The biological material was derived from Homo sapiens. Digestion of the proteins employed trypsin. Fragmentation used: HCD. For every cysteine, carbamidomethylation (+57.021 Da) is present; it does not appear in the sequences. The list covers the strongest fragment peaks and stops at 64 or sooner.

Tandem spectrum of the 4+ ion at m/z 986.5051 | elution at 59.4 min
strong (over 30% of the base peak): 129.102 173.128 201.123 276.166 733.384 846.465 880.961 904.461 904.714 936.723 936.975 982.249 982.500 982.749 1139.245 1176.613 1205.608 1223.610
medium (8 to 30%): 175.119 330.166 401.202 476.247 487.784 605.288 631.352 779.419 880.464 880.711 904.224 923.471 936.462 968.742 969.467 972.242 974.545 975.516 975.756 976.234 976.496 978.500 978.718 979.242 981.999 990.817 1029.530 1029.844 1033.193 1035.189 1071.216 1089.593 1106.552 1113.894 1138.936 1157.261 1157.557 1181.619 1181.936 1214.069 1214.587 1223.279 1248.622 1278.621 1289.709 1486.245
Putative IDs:
  SLEAQAEKYSQKEDRYEEEIKVLSDKLKEAETR - 0.99
Calculated monoisotopic mass: 3941.9858 Da
Error: +1.4 ppm
Bonds covered: 17 of 32
Protein match: Tropomyosin alpha-1 chain (TPM1, P09493)
Protein positions: 206-238
Protein's organism: Homo sapiens
Order not fixed by the main ion series: S1-L2, A6-K8, Y9-D14, R15-I20, K21-V22, A30-E31
Fragment ions: 982.749 is precursor-NH3^4+2i, 982.500 is precursor-NH3^4+i, 276.166 is y2, 173.128 is a2, 1223.610 is b31^3+i, 982.249 is precursor-NH3^4, 201.123 is b2, 846.465 is y7, 733.384 is y6, 1176.613 is y10, 330.166 is b3, 605.288 is y5, 476.247 is y4, 1138.936 is y28^3, 1289.709 is y11, 981.999 is precursor-H2O^4, 1223.279 is b31^3, 401.202 is b4, 974.545 is y8, 487.784 is y8^2, 1181.619 is y29^3, 1214.069 is b20^2, 175.119 is y1, 1033.193 is b26^3, 1029.530 is y25^3, 779.419 is y19^3, 1089.593 is y9